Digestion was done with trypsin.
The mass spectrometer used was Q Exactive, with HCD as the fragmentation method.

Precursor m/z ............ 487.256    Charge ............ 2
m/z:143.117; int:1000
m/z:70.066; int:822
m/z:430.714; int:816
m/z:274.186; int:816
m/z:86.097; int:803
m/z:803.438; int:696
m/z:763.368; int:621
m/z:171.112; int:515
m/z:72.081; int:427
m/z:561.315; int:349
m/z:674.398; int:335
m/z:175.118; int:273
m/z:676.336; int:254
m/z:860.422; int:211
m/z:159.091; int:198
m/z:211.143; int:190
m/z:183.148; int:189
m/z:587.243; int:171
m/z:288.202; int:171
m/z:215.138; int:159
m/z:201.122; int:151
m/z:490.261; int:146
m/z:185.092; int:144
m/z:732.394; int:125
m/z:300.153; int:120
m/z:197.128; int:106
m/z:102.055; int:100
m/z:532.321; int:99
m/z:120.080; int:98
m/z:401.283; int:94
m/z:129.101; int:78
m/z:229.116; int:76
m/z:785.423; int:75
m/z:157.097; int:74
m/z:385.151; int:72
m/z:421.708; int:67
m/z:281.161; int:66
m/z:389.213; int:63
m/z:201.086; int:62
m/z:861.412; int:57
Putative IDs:
#1 LPSWTDVR: 99%
PTMs: none
Intensity explained: 58%
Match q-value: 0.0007
Cleavage: one end was not made by the enzyme
Matched peaks: 70.066 [P immonium]; 430.714 [y7++]; 274.186 [y2+]; 86.097 [L/I immonium]; 763.368 [y6+]; 72.081 [V immonium]; 175.118 [y1+]; 676.336 [y5+]; 860.422 [y7+]; 159.091 [W immonium]; 211.143 [b2+]; 183.148 [a2+]; 587.243 [int(PSWTD)]; 490.261 [y4+]; 185.092 [int(PS)]; 157.097 [int(PS-CO)]; 421.708 [y7-H2O++]; 389.213 [y3+]